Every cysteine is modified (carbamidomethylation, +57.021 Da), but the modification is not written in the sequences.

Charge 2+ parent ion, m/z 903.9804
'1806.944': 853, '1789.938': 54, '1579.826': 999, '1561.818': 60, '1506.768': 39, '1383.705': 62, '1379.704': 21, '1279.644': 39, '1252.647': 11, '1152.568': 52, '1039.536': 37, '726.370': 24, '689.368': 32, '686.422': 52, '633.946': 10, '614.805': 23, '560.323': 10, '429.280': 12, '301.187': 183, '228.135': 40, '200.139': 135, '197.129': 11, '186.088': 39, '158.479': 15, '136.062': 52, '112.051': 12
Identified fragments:
- y3 +PGK, 301.187
- y4 +K, 429.280
- y5 +M, 560.323
- y6 +E, 689.368
- y9 +HNV, 1039.536
- y13, 1383.705
- y15 +PV, 1579.826
- b2 +NI, 228.135
- b14, 1506.768
- y15-H2O, 1561.818
- a2, 200.139
- prec, 1806.944
- internal PV, 197.129
Candidate peptides:
1) NIPVGSTVHNVEMKPGK - probable
Modified residues: none
Theoretical neutral mass: 1805.9458 Da
Error: +0.2 ppm
Bond coverage: 7 of 16
Residues whose order the peaks leave open: N1-I2, P3-V4, G5-V8, H9-V11, P15-K17

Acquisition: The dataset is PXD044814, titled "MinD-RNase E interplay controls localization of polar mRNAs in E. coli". Sampled organism(s): Escherichia coli. Sample details: strain: chi1488 (minicell-producing); material: minicells (cell poles); extract: anti-GFP pull-down of MS2-GFP-bound RNA, on-bead tryptic digest. The digesting enzyme was trypsin. The peptides were measured on Q Exactive Plus. Fragments with a clear isotope pattern were recalculated as singly charged ions.